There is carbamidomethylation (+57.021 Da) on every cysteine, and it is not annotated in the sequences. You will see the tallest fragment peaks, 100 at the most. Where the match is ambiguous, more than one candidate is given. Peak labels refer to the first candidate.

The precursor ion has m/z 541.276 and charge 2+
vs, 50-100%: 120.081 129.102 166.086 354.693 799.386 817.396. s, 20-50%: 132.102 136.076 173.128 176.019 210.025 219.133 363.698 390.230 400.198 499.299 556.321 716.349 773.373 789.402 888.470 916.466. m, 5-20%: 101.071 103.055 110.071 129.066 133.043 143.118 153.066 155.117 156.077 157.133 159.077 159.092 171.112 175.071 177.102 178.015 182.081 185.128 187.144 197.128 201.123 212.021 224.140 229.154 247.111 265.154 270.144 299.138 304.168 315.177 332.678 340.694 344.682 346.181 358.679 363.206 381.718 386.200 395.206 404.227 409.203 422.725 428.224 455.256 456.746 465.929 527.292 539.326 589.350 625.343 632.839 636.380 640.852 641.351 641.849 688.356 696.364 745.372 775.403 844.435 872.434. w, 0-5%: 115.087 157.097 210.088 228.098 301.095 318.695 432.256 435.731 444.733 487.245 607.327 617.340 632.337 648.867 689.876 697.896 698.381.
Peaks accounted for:
* 120.081 = immonium F
* 133.043 = immonium C(cam)
* 159.077 = b2+
* 166.086 = y1+
* 265.154 = y2+
* 315.177 = b3+
* 358.679 = b7++
* 400.198 = b8-H2O++
* 409.203 = b8++
* 499.299 = b5+
* 556.321 = b6+
* 688.356 = a7+
* 716.349 = b7+
* 789.402 = a8+
* 799.386 = b8-H2O+
* 817.396 = b8+
* 888.470 = a9+
* 916.466 = b9+
Peptide: TGRLAGCTVF
Estimated confidence: 99%
Modified residues: only the fixed ones
Molecular formula: C46H76N14O14S
Explained intensity: 40%
From protein: Hydroxysteroid dehydrogenase-like protein 2 (HSDL2, Q6YN16)
Protein positions: 5-14
Specificity: one end was not made by the enzyme

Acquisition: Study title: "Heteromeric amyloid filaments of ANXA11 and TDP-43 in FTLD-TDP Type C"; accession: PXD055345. Sample species: Homo sapiens. Conditions of this sample: material: prefrontal cortex, sarkosyl-insoluble filament extract; clinical group: FTLD-TDP type C; extract: sarkosyl-insoluble, chymotrypsin digest; fraction: 3. Peptides were generated by digestion with chymotrypsin. Run on Q Exactive Plus, fragmented with HCD.